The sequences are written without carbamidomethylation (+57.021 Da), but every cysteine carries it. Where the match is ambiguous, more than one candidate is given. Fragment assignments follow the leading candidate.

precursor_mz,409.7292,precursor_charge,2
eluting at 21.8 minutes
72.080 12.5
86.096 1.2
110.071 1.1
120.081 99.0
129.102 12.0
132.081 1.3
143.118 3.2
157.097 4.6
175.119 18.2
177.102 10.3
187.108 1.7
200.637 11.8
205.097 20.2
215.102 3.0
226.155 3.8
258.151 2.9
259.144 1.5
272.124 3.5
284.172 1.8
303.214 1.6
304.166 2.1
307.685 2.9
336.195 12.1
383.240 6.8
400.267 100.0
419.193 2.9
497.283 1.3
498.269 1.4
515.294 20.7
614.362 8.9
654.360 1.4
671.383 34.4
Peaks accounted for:
175.119,y1
303.214,y2
400.267,y3
515.294,y4
258.151,y4 2+
614.362,y5
307.685,y5 2+
671.383,y6
336.195,y6 2+
205.097,b2
304.166,b3
419.193,b4
383.240,y3-NH3
497.283,y4-H2O
498.269,y4-NH3
654.360,y6-NH3
177.102,a2
129.102,internal GV-CO
157.097,internal GV
187.108,internal VD-CO
215.102,internal VD
226.155,internal PK
272.124,internal GVD
72.080,immonium V
120.081,immonium F
Call: FGVDPKR - high
PTMs: none; Molecular formula: C37H59N11O10; Calculated mass: 817.4446 Da; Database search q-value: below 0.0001; Stretches of unproven order: none

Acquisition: Material from Prevotella intermedia ATCC 25611 = DSM 20706 was analysed. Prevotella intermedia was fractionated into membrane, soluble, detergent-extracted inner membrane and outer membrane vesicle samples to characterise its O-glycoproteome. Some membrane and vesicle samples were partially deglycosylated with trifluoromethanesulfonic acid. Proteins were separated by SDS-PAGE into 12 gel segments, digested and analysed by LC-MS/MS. Sample conditions: strain: ATCC 25611. The proteins had been digested by trypsin. Data were collected on Orbitrap Fusion Lumos.